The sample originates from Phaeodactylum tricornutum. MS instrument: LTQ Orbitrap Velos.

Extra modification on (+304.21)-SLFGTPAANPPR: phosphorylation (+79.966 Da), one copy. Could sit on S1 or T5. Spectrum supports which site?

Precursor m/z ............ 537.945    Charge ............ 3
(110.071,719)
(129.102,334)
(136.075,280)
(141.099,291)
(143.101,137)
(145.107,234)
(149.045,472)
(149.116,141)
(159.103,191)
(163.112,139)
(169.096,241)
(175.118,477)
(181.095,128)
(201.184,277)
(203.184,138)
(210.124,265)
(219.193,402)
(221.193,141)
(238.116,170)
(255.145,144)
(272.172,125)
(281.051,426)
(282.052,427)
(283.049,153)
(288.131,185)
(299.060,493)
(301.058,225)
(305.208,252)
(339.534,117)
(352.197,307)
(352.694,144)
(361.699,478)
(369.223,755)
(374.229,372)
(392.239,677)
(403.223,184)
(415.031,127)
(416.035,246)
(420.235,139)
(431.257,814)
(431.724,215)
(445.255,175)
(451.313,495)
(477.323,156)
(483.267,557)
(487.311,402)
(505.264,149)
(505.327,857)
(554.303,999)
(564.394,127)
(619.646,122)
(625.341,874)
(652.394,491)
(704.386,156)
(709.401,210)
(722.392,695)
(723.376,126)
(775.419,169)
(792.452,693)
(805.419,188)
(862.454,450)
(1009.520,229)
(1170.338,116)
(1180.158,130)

The signal assigned to b(1) at 392.239, b(2) at 505.327 and b(3) at 652.394 is compatible with T5 and not with S1. site: T5 | peptide: (+304.21)-SLFGT(+79.97)PAANPPR.

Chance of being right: 99%
Interpreted peaks: 141.099 (int. PA-CO), 169.096 (int. PA), 175.118 (y(1)), 255.145 (y(2)-NH3), 272.172 (y(2)), 305.208 (whole tag), 352.197 (y(3)-NH3), 361.699 (y(7)^2+), 369.223 (y(3)), 392.239 (b(1)), 403.223 (y(8)-H3PO4^2+), 431.724 (y(9)-H3PO4^2+), 483.267 (y(4)), 487.311 (b(2)-H2O), 505.264 (y(10)-H3PO4^2+), 505.327 (b(2)), 554.303 (y(5)), 625.341 (y(6)), 652.394 (b(3)), 722.392 (y(7)), 792.452 (b(5)-H3PO4), 862.454 (y(9)-H3PO4), 1009.520 (y(10)-H3PO4)